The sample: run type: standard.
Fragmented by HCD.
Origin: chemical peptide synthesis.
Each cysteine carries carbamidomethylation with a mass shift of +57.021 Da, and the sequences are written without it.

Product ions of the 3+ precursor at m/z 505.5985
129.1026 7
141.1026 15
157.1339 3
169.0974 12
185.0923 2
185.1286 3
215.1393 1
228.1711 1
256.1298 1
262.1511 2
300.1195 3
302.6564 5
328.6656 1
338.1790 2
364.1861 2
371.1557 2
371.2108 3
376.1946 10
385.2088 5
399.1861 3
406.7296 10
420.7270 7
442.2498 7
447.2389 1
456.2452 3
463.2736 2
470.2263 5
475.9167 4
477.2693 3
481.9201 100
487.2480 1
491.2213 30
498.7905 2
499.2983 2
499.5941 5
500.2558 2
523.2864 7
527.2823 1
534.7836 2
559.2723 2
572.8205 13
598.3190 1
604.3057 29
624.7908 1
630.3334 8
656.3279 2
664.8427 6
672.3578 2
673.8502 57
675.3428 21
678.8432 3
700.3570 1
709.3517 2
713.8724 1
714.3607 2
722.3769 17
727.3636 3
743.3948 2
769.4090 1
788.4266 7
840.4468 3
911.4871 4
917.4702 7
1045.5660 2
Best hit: APSDVKELALDNSR (confidence 0.99)
PTMs: none; Precursor mass error: +0.0 ppm; Share of listed intensity explained: 85%; Backbone bonds with an ion: 12 of 13; Precursor neutral mass: 1513.774 Da
What each peak is:
- a2, 141.1026
- int LA-CO, 157.1339
- b2, 169.0974
- int PS, 185.0923
- int LA, 185.1286
- int VK, 228.1711
- b3, 256.1298
- y2, 262.1511
- int PSD, 300.1195
- y5^2, 302.6564
- y6^2, 338.1790
- b7^2, 364.1861
- b4, 371.1557
- y3, 376.1946
- int PSDV, 399.1861
- b8^2, 420.7270
- b9-H2O^2, 447.2389
- b9^2, 456.2452
- b5, 470.2263
- y13^3, 481.9201
- y4, 491.2213
- prec-H2O^3, 499.5941
- y9^2, 523.2864
- int PSDVK, 527.2823
- y10^2, 572.8205
- b6, 598.3190
- y5, 604.3057
- y11^2, 630.3334
- int PSDVKE, 656.3279
- y12-H2O^2, 664.8427
- y12^2, 673.8502
- y6, 675.3428
- b7-H2O, 709.3517
- y13^2, 722.3769
- b7, 727.3636
- y7, 788.4266
- b8, 840.4468
- b9, 911.4871
- y8, 917.4702
- y9, 1045.5660